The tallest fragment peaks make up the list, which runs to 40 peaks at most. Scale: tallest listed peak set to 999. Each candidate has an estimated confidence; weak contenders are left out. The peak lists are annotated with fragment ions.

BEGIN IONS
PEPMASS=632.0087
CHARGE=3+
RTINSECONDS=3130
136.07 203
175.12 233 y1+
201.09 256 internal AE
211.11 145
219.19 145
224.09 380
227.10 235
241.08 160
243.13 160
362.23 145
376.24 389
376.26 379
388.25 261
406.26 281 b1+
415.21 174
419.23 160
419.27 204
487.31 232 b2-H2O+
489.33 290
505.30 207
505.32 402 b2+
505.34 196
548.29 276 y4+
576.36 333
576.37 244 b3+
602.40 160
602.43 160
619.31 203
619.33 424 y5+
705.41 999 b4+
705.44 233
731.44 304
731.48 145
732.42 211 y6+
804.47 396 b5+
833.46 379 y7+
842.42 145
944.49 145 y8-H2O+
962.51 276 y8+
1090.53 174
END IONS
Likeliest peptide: [+304.2054]-TVAEVQETLAEMIR
Confidence: 0.99
Mods: an iTRAQ 8-plex tag on the N-terminus
Formula: C74[13C]7H140N21[15N]O27S
Precursor mass error: -7.5 ppm
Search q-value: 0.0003
Observed mass: 1893.004 Da
Stretches of unproven order: E11-I13

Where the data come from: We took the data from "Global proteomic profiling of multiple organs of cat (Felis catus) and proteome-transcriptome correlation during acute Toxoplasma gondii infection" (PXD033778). Sample species: Felis catus. Conditions of this sample: time: 7 days post-infection. The enzyme used for digestion was trypsin. Mass spectrometer: TripleTOF 5600.